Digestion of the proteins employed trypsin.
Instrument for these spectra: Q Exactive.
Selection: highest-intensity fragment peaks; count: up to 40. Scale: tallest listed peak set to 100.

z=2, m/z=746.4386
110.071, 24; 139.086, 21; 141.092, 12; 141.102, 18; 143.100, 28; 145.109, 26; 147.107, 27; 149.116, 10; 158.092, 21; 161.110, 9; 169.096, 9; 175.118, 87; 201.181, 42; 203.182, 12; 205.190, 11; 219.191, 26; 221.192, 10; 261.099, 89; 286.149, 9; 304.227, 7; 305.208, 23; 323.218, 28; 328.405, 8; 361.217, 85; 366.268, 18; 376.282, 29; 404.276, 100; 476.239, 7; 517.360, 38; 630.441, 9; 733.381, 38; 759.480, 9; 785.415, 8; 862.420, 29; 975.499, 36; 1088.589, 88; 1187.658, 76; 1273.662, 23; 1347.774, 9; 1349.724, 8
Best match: [iTRAQ8plex]-VLIEGSIN[Deamidated]SVR [near certain]
Modifications: an iTRAQ 8-plex tag on the N-terminus and deamidation on N8
Calculated mass: 1490.8611 Da
Error: +1.0 ppm
Backbone bonds with an ion: 7 of 10
Precursor neutral mass: 1490.863 Da
Peaks accounted for:
- y1-NH3, 158.09
- y1, 175.12
- intact tag, 305.21
- y3, 361.22
- a1, 376.28
- b1, 404.28
- y4, 476.24
- b2, 517.36
- b3, 630.44
- y7, 733.38
- b4, 759.48
- y8, 862.42
- y9, 975.50
- y10, 1088.59